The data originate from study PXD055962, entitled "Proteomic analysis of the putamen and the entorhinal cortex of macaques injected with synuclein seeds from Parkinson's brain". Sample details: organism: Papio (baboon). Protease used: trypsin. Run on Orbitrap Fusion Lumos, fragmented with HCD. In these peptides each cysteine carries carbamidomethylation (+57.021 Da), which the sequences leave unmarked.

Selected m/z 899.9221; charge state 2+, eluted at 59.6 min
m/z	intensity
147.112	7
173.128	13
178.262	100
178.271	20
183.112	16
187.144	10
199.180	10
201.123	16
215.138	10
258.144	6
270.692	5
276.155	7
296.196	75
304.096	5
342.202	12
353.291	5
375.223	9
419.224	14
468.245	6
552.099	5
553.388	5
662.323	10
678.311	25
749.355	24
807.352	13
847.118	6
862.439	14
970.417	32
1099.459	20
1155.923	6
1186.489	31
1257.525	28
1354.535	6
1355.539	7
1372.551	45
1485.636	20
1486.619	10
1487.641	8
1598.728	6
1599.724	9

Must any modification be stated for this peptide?
Yes, namely methylation on E12.

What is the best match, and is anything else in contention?
VTLLDASEYECE(+14.02)VEK, good

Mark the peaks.
ion	m/z
y1	147.112
y2	276.155
y3	375.223
y5	678.311
y6	807.352
y7	970.417
y8	1099.459
y9	1186.489
y10	1257.525
y11	1372.551
y12	1485.636
y13	1598.728
b2	201.123
y2-H2O	258.144
y11-H2O	1354.535
b2-H2O	183.112
b3-H2O	296.196
a2	173.128
internal TL-CO	187.144
internal TL	215.138
internal CE(+14.02)	304.096
internal LLD	342.202
y11-H2O+i	1355.539
y13+i	1599.724

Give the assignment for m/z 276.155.
m/z: 276.155 | Ion: y2 | Description: the last 2 residues (EK), charge 1+

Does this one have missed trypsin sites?
None.

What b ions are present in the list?
b2.

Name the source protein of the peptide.
Erythrocyte membrane protein band 4.1 like 1 (EPB41L1, A0A2I3M5V1, Papio anubis), residues 101 to 115.